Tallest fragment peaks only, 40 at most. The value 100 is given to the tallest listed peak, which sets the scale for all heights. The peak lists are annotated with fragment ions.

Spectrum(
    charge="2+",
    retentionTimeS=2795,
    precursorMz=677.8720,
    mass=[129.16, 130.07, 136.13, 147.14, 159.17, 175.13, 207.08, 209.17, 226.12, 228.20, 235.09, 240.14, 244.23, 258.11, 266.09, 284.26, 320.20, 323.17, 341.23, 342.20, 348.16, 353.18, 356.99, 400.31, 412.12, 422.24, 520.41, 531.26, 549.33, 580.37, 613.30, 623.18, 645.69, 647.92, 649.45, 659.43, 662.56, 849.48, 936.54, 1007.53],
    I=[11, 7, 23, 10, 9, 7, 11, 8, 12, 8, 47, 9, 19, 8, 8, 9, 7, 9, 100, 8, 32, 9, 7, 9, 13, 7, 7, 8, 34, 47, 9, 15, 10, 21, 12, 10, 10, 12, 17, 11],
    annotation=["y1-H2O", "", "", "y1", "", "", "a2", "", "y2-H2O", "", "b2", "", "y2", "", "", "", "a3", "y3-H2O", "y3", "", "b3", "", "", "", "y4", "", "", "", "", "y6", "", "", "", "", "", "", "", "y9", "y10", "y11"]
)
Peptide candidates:
- M[Oxidation]SLASGLVPAAPPK, probability 99%
Modified residues: oxidation on M1; Molecular formula: C60H103N15O18S; Calculated monoisotopic mass: 1353.7326 Da; Backbone bonds with an ion: 9 of 13; Protein match: Microtubule-associated protein 4 (MAP4, P27816); Residues: 741-754; Species: Homo sapiens; Precursor neutral mass: 1353.729 Da

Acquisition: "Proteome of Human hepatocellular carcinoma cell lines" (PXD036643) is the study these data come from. Sample from Homo sapiens. Experimental condition: run type: fraction series; strain: HCCLM3; material: cultured cells; health: hepatocellular carcinoma; medium: DMEM with 10% fetal bovine serum; extract: whole-cell lysate tryptic peptides, high-pH reversed-phase fractionated; fraction: 6. Protease for the digest: trypsin. Instrument used: Q Exactive HF. Fragmentation used: HCD. Fragment m/z values are accurate only to about 0.5.